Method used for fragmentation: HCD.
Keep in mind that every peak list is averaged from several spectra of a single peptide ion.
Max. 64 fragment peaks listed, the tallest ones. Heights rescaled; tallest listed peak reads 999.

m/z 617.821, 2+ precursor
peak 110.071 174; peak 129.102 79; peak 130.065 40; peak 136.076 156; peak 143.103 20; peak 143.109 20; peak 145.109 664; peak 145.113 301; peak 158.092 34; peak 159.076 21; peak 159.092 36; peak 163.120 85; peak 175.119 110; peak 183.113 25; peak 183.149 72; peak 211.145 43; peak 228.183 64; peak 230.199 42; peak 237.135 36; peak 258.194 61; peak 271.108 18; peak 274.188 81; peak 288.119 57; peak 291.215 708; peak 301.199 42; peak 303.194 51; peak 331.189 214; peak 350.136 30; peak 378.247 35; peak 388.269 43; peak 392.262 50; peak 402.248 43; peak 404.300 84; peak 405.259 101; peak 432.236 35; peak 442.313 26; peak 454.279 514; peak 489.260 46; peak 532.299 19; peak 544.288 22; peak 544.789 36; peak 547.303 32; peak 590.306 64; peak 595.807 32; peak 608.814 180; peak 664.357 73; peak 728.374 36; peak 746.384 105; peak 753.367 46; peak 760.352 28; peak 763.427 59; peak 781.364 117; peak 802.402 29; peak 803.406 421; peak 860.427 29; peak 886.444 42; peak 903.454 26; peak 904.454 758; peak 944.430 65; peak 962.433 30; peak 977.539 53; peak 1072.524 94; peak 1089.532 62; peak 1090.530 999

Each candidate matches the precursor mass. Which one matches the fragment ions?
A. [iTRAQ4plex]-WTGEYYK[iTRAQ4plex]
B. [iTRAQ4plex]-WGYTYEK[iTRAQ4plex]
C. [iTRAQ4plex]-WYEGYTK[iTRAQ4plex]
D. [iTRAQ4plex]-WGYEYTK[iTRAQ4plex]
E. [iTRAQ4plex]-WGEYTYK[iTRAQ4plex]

Candidate A, [iTRAQ4plex]-WTGEYYK[iTRAQ4plex]. b and y ions that find a matching peak: 10 for A, 4 for B, 5 for C, 5 for D and 6 for E.

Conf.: 98%
Peak identities:
y1 +K[iTRAQ4plex] 291.215
y2 +Y 454.279
y4 +EY 746.384
y5 +G 803.406
y6 +T 904.454
b1 +[iTRAQ4plex]-W 331.189
b2 +T 432.236
b3 +G 489.260
b5 +EY 781.364
b6 +Y 944.430
y1-17 274.188
y4-18 728.374
y6-18 886.444
a1 303.194
a5 753.367
p-18^2+ 608.814
int. TG 159.076
int. TGE 288.119
int. GEY 350.136
imm. Y 136.076
imm. W 159.092
tag ion 145.109